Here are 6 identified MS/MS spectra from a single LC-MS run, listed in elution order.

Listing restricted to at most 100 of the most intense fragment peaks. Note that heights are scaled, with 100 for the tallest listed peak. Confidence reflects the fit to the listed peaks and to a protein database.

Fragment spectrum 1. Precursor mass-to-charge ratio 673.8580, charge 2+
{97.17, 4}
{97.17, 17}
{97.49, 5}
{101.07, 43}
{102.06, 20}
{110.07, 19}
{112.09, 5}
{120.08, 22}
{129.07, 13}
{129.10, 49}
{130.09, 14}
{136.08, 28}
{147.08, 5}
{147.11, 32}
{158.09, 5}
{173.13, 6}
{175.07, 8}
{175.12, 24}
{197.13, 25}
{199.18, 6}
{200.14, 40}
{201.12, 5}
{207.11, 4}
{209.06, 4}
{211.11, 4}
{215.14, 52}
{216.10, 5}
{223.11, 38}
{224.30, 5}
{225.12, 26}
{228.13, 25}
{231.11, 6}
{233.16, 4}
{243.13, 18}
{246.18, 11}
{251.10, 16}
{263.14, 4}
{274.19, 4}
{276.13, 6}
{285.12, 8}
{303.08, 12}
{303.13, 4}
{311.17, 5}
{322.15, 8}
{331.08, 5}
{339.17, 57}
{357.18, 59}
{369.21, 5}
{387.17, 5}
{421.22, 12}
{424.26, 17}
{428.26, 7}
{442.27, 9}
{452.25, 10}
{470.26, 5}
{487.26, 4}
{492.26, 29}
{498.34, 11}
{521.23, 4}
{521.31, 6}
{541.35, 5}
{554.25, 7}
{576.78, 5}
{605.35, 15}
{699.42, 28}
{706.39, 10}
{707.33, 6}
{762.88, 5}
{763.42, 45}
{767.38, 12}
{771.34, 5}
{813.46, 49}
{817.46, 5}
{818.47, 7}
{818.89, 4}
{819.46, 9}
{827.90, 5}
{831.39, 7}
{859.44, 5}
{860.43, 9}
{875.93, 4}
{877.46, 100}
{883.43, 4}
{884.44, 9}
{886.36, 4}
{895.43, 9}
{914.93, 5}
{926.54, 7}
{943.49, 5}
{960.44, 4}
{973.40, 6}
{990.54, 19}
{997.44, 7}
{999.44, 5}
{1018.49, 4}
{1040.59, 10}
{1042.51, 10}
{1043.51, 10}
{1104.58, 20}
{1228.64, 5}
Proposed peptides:
1) EININGTIAVM[Oxidation]R: 99%
Formula: C56H99N17O19S
Calculated mass: 1345.7024 Da
Backbone bonds with an ion: 10 of 11
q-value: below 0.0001
Peak annotations: y1 = 175.12, y2 = 322.15, y3 = 421.22, y4 = 492.26, y5 = 605.35, y6 = 706.39, y7 = 763.42, y8 = 877.46, y9 = 990.54, y10 = 1104.58, b2 = 243.13, b3 = 357.18, b4 = 470.26, y1-NH3 = 158.09, y4-CH4SO = 428.26, y5-CH4SO = 541.35, y7-CH4SO = 699.42, y8-CH4SO = 813.46, y8-H2O = 859.44, y8-NH3 = 860.43, y9-CH4SO = 926.54, y9-NH3 2+ = 487.26, y10-CH4SO = 1040.59, b2-H2O = 225.12, b3-H2O = 339.17, b4-H2O = 452.25, a1 = 102.06, a2 = 215.14, a4 = 442.27, imm R-NH3 = 112.09

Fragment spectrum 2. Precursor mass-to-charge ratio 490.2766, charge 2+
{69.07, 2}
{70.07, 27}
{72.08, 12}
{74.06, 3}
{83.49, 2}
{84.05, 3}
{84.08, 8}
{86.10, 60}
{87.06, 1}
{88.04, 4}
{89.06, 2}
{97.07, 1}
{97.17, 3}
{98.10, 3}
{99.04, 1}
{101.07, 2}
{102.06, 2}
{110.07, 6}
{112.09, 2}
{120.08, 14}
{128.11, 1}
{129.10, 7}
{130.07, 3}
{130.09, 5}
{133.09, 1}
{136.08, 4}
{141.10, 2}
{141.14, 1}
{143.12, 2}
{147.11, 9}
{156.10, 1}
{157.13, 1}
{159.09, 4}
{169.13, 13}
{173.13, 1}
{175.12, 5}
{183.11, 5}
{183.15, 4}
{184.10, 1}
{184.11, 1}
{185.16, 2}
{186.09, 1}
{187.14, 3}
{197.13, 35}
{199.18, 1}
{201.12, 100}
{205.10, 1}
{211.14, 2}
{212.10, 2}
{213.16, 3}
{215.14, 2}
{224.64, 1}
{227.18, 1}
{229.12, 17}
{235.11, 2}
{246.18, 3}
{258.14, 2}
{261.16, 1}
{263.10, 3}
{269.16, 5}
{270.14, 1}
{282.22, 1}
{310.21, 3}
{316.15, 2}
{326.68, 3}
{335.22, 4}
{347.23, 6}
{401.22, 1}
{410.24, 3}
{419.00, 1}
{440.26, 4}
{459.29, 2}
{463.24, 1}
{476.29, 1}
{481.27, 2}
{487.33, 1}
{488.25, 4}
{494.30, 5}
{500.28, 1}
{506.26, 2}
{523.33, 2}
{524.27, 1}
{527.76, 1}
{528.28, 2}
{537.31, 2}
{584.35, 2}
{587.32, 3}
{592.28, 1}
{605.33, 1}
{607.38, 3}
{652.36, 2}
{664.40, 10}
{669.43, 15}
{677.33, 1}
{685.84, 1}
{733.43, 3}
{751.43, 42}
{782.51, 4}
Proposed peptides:
1) DLSGLFTVK: 99%
Formula: C45H74N10O14
Calculated mass: 978.5386 Da
Backbone bonds with an ion: 7 of 8
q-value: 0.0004
Peak annotations: y1 = 147.11, y2 = 246.18, y3 = 347.23, y4 = 494.30, y5 = 607.38, y6 = 664.40, y7 = 751.43, b2 = 229.12, b3 = 316.15, y1-H2O = 129.10, y1-NH3 = 130.09, y4-H2O = 476.29, y7-H2O = 733.43, a1 = 88.04, a2 = 201.12, p-H2O 2+ = 481.27, int(LSG) = 258.14, imm V = 72.08, imm T = 74.06, imm K-NH3 = 84.08, imm L/I = 86.10, imm F = 120.08

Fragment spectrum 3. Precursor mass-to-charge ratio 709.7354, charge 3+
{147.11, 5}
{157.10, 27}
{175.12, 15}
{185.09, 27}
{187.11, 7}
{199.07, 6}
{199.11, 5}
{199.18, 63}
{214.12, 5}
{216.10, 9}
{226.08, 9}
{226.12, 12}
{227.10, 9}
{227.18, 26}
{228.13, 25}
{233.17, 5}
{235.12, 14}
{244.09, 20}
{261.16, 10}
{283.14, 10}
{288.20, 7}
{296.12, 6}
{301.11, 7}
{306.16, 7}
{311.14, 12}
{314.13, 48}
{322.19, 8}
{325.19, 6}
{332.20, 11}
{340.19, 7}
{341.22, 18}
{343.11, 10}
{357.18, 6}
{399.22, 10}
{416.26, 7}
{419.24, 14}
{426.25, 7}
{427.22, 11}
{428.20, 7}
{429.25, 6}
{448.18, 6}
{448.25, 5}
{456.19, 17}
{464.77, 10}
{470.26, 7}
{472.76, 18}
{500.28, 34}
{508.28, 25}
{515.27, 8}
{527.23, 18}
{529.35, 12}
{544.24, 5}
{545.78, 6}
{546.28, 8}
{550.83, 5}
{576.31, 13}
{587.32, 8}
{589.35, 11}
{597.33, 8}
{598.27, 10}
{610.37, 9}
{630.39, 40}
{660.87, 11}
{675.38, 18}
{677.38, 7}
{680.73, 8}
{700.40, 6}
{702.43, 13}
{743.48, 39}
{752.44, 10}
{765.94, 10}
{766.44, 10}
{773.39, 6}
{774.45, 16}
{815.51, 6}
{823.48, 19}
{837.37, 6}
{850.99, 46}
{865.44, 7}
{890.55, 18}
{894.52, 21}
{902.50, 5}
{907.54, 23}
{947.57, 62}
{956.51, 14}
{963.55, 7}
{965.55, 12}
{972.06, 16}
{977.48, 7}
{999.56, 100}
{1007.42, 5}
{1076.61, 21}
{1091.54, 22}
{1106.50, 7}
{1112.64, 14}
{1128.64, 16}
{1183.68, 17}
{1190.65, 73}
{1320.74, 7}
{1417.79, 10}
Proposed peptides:
1) SPELGLLPHALPQVVQSSVR: 99%
Formula: C95H159N27O28
Calculated mass: 2126.1848 Da
Backbone bonds with an ion: 16 of 19
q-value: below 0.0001
Peak annotations: y1 = 175.12, y4 = 448.25, y5 = 576.31, y6 = 675.38, y7 = 774.45, y8 = 902.50, y9 = 999.56, y9 2+ = 500.28, y10 = 1112.64, y11 = 1183.68, y12 = 1320.74, y12 2+ = 660.87, y13 = 1417.79, y14 2+ = 765.94, y16 2+ = 850.99, y17 2+ = 907.54, y18 2+ = 972.06, y19 3+ = 680.73, b2 = 185.09, b3 = 314.13, b4 = 427.22, b6 = 597.33, b9 2+ = 472.76, b10 2+ = 508.28, b11 = 1128.64, b13 2+ = 677.38, y13-H2O 2+ = 700.40, y18-NH3 2+ = 963.55, b3-H2O = 296.12, a2 = 157.10, a4 = 399.22, int(PHA) = 306.16, int(HAL) = 322.19, int(PQV) = 325.19, int(PEL) = 340.19, int(LPHA) = 419.24, y14 2+ 13C = 766.44

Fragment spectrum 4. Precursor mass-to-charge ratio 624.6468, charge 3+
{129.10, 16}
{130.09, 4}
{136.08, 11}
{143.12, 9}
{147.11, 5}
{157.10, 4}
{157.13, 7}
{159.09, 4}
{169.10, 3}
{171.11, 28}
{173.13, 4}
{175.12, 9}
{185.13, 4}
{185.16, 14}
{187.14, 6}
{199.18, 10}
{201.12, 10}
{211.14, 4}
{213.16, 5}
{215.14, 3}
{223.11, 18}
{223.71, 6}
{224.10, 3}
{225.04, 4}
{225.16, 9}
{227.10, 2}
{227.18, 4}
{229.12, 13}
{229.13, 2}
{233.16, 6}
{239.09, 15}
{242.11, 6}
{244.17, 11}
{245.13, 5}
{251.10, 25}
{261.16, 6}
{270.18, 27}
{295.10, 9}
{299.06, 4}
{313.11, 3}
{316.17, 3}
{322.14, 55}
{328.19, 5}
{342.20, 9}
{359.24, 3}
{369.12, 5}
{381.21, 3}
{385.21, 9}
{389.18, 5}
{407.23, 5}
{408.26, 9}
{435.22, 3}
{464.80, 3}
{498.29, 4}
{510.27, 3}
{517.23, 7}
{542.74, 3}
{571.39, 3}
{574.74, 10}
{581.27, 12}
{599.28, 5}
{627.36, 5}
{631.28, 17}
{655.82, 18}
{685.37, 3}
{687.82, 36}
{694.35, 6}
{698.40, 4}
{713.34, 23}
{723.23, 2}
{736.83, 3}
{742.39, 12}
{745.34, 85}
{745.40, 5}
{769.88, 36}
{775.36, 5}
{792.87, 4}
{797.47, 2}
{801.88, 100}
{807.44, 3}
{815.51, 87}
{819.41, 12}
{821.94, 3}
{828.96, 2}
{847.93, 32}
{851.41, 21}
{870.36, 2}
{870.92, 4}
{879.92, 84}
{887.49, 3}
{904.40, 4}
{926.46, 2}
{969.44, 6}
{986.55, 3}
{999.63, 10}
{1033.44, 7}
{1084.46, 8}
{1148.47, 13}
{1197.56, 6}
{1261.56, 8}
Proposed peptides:
1) LGVLDLLDEEC[Nethylmaleimide]RM[Oxidation]PK: 99%
Formula: C80H134N20O27S2
Calculated mass: 1870.9169 Da
Backbone bonds with an ion: 12 of 14
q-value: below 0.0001
Peak annotations: y1 = 147.11, y2 = 244.17, y5 = 775.36, y6 = 904.40, y7 = 1033.44, y7 2+ = 517.23, y8 = 1148.47, y8 2+ = 574.74, y9 = 1261.56, y9 2+ = 631.28, y10 2+ = 687.82, y11 2+ = 745.34, y12 2+ = 801.88, y13 2+ = 851.41, y14 2+ = 879.92, b2 = 171.11, b3 = 270.18, b5 = 498.29, y1-H2O = 129.10, y1-NH3 = 130.09, y7-CH4SO = 969.44, y8-CH4SO 2+ = 542.74, y9-CH4SO = 1197.56, y9-CH4SO 2+ = 599.28, y10-CH4SO 2+ = 655.82, y11-CH4SO 2+ = 713.34, y11-NH3 2+ = 736.83, y12-CH4SO 2+ = 769.88, y12-H2O 2+ = 792.87, y13-CH4SO 2+ = 819.41, y14-CH4SO 2+ = 847.93, y14-H2O 2+ = 870.92, a2 = 143.12, int(GV) = 157.10, int(VL-CO) = 185.16, int(LL-CO) = 199.18, int(LD-CO) = 201.12, int(VL) = 213.16, int(LL) = 227.18, int(LD) = 229.12, int(VLD) = 328.19, int(LDL) = 342.20, int(GVLD) = 385.21

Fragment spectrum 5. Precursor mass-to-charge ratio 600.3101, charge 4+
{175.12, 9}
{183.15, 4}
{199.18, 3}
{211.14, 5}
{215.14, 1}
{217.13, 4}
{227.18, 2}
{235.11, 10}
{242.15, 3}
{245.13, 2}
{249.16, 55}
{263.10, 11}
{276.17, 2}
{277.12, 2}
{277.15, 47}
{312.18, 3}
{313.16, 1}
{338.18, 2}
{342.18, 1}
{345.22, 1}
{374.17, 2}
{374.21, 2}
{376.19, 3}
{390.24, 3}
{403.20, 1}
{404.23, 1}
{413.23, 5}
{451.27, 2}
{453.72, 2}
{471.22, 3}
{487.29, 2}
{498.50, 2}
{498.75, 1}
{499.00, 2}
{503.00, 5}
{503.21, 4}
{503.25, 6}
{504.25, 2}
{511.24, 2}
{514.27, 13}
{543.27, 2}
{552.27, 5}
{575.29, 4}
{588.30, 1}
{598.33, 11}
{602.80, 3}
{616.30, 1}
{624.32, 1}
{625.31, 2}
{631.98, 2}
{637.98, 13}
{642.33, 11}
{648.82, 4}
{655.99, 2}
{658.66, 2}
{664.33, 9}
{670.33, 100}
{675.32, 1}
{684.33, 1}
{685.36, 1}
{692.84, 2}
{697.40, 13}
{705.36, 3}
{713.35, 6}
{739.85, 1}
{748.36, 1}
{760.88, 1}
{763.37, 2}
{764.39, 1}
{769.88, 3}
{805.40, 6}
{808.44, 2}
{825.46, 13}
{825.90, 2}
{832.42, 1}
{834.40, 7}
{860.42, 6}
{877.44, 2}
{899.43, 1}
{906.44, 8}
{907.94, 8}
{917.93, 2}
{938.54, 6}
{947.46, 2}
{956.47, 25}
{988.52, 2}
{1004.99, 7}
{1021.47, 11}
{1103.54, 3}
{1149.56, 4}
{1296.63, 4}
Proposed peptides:
1) IYIPPFEEIFKDTYQTTHR: 99%
Formula: C113H164N26O32
Calculated mass: 2397.2005 Da
Backbone bonds with an ion: 17 of 18
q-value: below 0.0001
Peak annotations: y1 = 175.12, y2 = 312.18, y3 = 413.23, y4 = 514.27, y5 = 642.33, y6 = 805.40, y6 2+ = 403.20, y7 = 906.44, y7 2+ = 453.72, y8 = 1021.47, y8 2+ = 511.24, y9 = 1149.56, y9 2+ = 575.29, y10 = 1296.63, y10 2+ = 648.82, y11 2+ = 705.36, y12 2+ = 769.88, y13 2+ = 834.40, y14 2+ = 907.94, y15 2+ = 956.47, y15 3+ = 637.98, y16 2+ = 1004.99, y16 3+ = 670.33, y16 4+ = 503.00, b2 = 277.15, b3 = 390.24, b4 = 487.29, y5-H2O = 624.32, y5-NH3 = 625.31, y5-NH3 2+ = 313.16, y12-H2O 2+ = 760.88, y13-NH3 2+ = 825.90, y14-NH3 2+ = 899.43, y15-H2O 2+ = 947.46, b18-H2O 2+ = 1103.54, a2 = 249.16, int(IP-CO) = 183.15, int(IP) = 211.14, int(PF-CO) = 217.13, int(PF) = 245.13, int(FK) = 276.17, int(FE) = 277.12, int(PPF) = 342.18, int(PFE) = 374.17, int(YIP) = 374.21, int(PPFE) = 471.22, int(PFEE) = 503.21, int(PFEEI) = 616.30, int(PPFEEI) = 713.35, int(PFEEIF) = 763.37, y16 4+ 13C = 503.25
Likely co-fragmented peptide: DFLQVFIYR/2 at m/z 600.83, with b2 = 263.10, y2 = 338.18, b3 = 376.19, y3 = 451.27, b4 = 504.25, y4 = 598.33, y5 = 697.40, y6 = 825.46, y7 = 938.54

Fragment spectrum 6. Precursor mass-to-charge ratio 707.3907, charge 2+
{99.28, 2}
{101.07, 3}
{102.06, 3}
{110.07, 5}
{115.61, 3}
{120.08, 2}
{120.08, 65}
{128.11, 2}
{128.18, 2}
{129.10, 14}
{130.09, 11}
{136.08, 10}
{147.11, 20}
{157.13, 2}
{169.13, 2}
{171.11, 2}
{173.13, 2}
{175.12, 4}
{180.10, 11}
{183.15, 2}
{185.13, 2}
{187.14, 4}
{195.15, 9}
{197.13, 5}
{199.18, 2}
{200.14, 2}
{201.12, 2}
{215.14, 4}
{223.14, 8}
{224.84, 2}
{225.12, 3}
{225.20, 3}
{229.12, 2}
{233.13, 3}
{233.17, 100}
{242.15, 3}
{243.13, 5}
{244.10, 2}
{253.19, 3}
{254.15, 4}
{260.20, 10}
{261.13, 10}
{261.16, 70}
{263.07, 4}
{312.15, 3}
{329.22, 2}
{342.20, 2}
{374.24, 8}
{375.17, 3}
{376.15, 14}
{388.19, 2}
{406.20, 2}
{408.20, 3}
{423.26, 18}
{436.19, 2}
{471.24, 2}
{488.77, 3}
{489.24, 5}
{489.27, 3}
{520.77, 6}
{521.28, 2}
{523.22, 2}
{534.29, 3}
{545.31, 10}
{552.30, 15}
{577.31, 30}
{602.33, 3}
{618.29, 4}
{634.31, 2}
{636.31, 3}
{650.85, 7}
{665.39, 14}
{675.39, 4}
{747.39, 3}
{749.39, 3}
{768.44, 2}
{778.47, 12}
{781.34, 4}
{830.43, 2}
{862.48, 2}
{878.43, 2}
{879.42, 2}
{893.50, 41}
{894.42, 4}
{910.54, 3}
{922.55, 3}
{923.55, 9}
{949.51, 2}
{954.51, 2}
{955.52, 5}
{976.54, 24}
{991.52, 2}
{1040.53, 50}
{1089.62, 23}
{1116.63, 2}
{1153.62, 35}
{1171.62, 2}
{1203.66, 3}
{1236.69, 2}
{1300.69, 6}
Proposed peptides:
1) LFIM[Oxidation]DLLEYLK: 99%
Formula: C68H108N12O18S
Calculated mass: 1412.7625 Da
Backbone bonds with an ion: 10 of 10
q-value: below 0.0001
Peak annotations: y1 = 147.11, y2 = 260.20, y3 = 423.26, y4 = 552.30, y5 = 665.39, y6 = 778.47, y7 = 893.50, y8 = 1040.53, y8 2+ = 520.77, y9 = 1153.62, y9 2+ = 577.31, y10 = 1300.69, y10 2+ = 650.85, b2 = 261.16, b3 = 374.24, b4 = 521.28, b5 = 636.31, b6 = 749.39, b8 = 991.52, y1-H2O = 129.10, y1-NH3 = 130.09, y4-H2O = 534.29, y8-CH4SO = 976.54, y8-CH4SO 2+ = 488.77, y9-CH4SO = 1089.62, y9-CH4SO 2+ = 545.31, y10-CH4SO = 1236.69, b10-CH4SO = 1203.66, a2 = 233.17, p-CH4SO 2+ = 675.39, int(DL-CO) = 201.12, int(LE-CO) = 215.14, int(LE-H2O) = 225.12, int(DL) = 229.12, int(LE) = 243.13, int(IM[Oxidation]) = 261.13, int(M[Oxidation]D) = 263.07, int(DLL) = 342.20, int(IM[Oxidation]D) = 376.15, int(LEY-H2O) = 388.19, int(LEY) = 406.20, int(FIM[Oxidation]) = 408.20, int(DLLE) = 471.24, int(IM[Oxidation]DL) = 489.24, int(FIM[Oxidation]D) = 523.22, imm E = 102.06, imm F = 120.08, imm Y = 136.08, y8-CH4SO 2+ 13C = 489.27

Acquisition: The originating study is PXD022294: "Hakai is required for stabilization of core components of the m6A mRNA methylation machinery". The sample material stems from Drosophila melanogaster. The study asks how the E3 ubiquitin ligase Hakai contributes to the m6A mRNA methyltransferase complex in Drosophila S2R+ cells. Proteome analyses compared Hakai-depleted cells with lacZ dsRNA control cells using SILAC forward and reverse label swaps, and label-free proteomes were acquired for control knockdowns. Recorded for this sample: strain: S2R+; material: cells; genotype: control knockdown (lacZ dsRNA). Digestion of the proteins employed trypsin. Precursors were fragmented using HCD; instrument: Q Exactive Plus.